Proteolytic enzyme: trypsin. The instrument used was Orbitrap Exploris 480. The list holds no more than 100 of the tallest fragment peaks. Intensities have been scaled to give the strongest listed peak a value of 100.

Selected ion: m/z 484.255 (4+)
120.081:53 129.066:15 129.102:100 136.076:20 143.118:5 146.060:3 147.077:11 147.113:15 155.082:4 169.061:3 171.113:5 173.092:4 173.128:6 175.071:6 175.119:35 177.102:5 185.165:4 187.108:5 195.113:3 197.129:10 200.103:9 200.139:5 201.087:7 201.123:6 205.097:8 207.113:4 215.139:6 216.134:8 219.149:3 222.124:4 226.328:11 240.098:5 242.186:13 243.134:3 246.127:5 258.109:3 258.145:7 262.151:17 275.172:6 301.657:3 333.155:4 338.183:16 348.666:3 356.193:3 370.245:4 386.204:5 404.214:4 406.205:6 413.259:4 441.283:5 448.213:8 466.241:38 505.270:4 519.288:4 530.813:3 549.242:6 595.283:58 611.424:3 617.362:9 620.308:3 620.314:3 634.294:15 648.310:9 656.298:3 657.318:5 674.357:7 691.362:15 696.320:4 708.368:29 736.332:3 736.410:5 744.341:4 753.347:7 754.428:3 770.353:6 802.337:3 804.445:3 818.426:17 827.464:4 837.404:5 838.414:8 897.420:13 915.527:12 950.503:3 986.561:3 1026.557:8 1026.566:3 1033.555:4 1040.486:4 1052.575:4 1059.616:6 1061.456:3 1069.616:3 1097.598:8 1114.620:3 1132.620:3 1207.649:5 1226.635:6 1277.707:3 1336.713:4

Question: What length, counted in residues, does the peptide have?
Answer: It contains 16 residues.

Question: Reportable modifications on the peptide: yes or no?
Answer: Negative.

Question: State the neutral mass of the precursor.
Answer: 1932.991 Da, found by subtracting 1.00728 from the m/z and multiplying the difference by 4.

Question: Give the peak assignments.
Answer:
| m/z | ion |
|---|---|
| 175.119 | y1 |
| 338.183 | y2 |
| 466.241 | y3 |
| 595.283 | y4 |
| 708.368 | y5 |
| 837.404 | y6 |
| 242.186 | b2 |
| 370.245 | b3 |
| 441.283 | b4 |
| 827.464 | b7 |
| 1026.557 | b9 |
| 1097.598 | b10 |
| 1226.635 | b11 |
| 505.270 | b9-NH3(2+) |
| 136.076 | imm(Y) |

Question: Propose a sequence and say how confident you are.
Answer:
* LKQAKEEAQAEIEQYR | near certain